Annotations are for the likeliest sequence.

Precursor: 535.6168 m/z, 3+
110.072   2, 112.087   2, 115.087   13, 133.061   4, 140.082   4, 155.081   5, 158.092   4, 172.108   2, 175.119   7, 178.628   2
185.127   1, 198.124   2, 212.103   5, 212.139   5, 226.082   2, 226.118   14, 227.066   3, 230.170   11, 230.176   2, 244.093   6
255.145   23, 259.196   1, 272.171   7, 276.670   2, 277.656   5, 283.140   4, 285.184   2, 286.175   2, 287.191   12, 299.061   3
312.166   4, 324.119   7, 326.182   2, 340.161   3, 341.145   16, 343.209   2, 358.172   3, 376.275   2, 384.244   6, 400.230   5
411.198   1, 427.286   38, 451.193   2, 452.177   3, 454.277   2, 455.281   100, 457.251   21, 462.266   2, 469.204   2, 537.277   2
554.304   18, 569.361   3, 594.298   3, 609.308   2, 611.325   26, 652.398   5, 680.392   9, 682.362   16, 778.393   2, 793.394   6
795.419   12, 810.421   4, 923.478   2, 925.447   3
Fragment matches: y1 +R (175.119); y2 +P (272.171); y3 +A (343.209); y3^2+ (172.108); y4 +G (400.230); y5 +G (457.251); y6 +P (554.304); y6^2+ (277.656); y7 +G (611.325); y8 +A (682.362); y9 +Q (810.421); y10 +D (925.447); b1 +(+229.16)-G (287.191); b2 +P (384.244); b3 +A (455.281); b5 +PQ (680.392); b6 +D (795.419); b7 +Q (923.478); y1-NH3 (158.092); y2-NH3 (255.145); y3-NH3 (326.182); y6-NH3 (537.277); y7-NH3 (594.298); y9-NH3 (793.394); b6-NH3 (778.393); a1 (259.196); a3 (427.286); a5 (652.398); internal GP (155.081); internal PQ-CO (198.124); internal GPG (212.103); internal PQ (226.118); internal QD (244.093); internal AGPG (283.140); internal PQD (341.145); internal PQDQ (469.204); imm(R-NH3) (112.087); cleaved tag (230.170)
Likeliest peptide: (+229.16)-GPAPQDQAGPGGAPR, probability 99%
Modifications: a TMT 6/10/11-plex tag on the N-terminus; Elemental formula: C65[13C]4H110N21[15N]O22; Bonds covered: 13 of 14; From protein: Putative lipid scramblase CLPTM1 (CLPTM1, O96005); Protein positions: 76-90

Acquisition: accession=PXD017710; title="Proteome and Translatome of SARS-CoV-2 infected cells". This sample is of Homo sapiens origin. Sample conditions: run type: fraction series; material: cells; fraction: 2. Digestion enzyme: trypsin. MS instrument: Q Exactive HF | fragmentation: HCD.